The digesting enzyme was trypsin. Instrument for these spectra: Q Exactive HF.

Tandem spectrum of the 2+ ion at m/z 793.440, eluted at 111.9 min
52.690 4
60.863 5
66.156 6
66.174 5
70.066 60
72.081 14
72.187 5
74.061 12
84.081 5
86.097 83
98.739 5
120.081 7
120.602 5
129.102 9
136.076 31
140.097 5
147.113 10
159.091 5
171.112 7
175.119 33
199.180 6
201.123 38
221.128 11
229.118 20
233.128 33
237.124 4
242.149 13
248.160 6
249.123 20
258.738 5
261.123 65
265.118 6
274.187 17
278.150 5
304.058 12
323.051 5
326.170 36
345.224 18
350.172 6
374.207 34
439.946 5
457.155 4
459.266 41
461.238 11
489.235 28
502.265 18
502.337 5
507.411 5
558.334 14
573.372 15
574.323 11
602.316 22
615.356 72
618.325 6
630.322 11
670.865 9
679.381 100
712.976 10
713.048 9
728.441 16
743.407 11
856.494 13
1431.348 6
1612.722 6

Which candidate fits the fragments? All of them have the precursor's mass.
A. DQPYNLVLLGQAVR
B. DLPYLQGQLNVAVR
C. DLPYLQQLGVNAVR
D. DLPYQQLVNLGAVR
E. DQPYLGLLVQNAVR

C, namely DLPYLQQLGVNAVR. Matching the b and y ions to the spectrum gives 3 for A, 10 for B, 13 for C, 8 for D and 4 for E.

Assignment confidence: 99%
Assigned peaks: 175.119 = y1, 274.187 = y2, 345.224 = y3, 459.266 = y4, 558.334 = y5, 615.356 = y6, 728.441 = y7, 856.494 = y8, 679.381 = y12 2+, 229.118 = b2, 326.170 = b3, 489.235 = b4, 602.316 = b5, 670.865 = y12-NH3 2+, 201.123 = a2, 461.238 = a4, 574.323 = a5, 171.112 = internal LG, 233.128 = internal PY-CO, 242.149 = internal LQ, 261.123 = internal PY, 374.207 = internal LPY, 502.265 = internal PYLQ, 630.322 = internal PYLQQ, 743.407 = internal PYLQQL, 70.066 = immonium P, 72.081 = immonium V, 86.097 = immonium L/I, 136.076 = immonium Y